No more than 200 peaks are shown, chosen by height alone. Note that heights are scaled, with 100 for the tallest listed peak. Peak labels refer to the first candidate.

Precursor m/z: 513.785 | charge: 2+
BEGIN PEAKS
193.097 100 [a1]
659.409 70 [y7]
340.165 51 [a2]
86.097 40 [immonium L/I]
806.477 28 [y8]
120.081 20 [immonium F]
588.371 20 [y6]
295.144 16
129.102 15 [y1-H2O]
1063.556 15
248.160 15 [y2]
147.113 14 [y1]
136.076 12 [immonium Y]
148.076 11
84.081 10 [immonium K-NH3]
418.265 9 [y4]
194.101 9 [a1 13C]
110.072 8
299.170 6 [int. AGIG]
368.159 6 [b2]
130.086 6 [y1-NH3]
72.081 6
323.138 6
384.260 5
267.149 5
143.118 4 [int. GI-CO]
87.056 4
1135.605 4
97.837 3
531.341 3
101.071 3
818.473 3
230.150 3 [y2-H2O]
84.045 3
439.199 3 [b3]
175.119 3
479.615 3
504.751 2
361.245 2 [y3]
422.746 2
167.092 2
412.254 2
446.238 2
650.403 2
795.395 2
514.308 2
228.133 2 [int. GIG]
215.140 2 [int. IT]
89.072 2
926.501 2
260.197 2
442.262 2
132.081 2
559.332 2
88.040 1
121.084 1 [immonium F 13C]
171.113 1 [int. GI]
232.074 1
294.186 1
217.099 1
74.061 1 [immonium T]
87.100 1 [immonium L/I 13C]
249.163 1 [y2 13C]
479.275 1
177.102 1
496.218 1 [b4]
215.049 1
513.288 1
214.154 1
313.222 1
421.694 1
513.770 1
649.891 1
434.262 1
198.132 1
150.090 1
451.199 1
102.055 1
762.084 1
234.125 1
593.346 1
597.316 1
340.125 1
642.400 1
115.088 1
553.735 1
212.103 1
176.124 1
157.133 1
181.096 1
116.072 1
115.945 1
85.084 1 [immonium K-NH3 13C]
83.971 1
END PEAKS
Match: (cam)-YFAGIGITK (prob. 0.85); else anything else (prob. 0.15)
PTMs: carbamidomethylation on the N-terminus
Theoretical neutral mass: 1025.5546 Da
Intensity explained: 74%
Bond coverage: 8 of 8
Observed mass: 1025.555 Da

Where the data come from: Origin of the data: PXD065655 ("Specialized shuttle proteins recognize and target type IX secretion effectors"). The sample was prepared from Flavobacterium johnsoniae. Peptides were produced with trypsin as the protease. Data acquired on Q Exactive Plus. Multiply charged fragments may be listed at their singly charged m/z, since the data were charge-deconvoluted.